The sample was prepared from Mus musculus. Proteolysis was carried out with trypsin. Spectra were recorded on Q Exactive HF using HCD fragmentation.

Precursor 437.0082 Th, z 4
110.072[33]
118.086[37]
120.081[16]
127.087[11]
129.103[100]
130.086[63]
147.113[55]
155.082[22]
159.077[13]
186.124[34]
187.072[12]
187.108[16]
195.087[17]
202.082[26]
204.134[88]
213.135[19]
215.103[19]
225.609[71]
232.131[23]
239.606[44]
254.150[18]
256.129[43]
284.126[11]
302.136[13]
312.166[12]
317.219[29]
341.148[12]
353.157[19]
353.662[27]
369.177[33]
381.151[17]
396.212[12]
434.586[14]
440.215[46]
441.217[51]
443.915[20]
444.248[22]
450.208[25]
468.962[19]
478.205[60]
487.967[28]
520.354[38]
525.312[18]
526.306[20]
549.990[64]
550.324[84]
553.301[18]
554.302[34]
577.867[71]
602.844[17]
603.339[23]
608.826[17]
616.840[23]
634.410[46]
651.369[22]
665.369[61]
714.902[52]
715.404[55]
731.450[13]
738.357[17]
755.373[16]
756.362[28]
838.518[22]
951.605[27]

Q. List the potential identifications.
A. PGEGHLDALLRGLVLGK
Assignment confidence: high

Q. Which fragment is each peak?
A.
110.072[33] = H immonium
118.086[37] = unassigned
120.081[16] = unassigned
127.087[11] = a2
129.103[100] = y1-H2O
130.086[63] = y1-NH3
147.113[55] = y1
155.082[22] = b2
159.077[13] = internal-GE-CO
186.124[34] = y2-H2O
187.072[12] = internal-GE
187.108[16] = y2-NH3
195.087[17] = internal-GH
202.082[26] = unassigned
204.134[88] = y2
213.135[19] = unassigned
215.103[19] = unassigned
225.609[71] = unassigned
232.131[23] = unassigned
239.606[44] = b5++
254.150[18] = unassigned
256.129[43] = a3
284.126[11] = b3
302.136[13] = unassigned
312.166[12] = unassigned
317.219[29] = y3
341.148[12] = b4
353.157[19] = unassigned
353.662[27] = b7++
369.177[33] = unassigned
381.151[17] = internal-GEGH
396.212[12] = unassigned
434.586[14] = unassigned
440.215[46] = unassigned
441.217[51] = unassigned
443.915[20] = b13+++
444.248[22] = b13+++ 13C
450.208[25] = a5
468.962[19] = y13+++
478.205[60] = b5
487.967[28] = y14+++
520.354[38] = y10++
525.312[18] = unassigned
526.306[20] = unassigned
549.990[64] = y16+++
550.324[84] = y16+++ 13C
553.301[18] = unassigned
554.302[34] = unassigned
577.867[71] = y11++
602.844[17] = unassigned
603.339[23] = unassigned
608.826[17] = b12++
616.840[23] = unassigned
634.410[46] = y12++
651.369[22] = unassigned
665.369[61] = b13++
714.902[52] = b14++
715.404[55] = b14++ 13C
731.450[13] = y14++
738.357[17] = unassigned
755.373[16] = unassigned
756.362[28] = unassigned
838.518[22] = unassigned
951.605[27] = unassigned

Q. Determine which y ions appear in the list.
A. y1, y2, y3, y10, y11, y12, y13, y14 and y16.

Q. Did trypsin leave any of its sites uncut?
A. 1 skipped, after R11.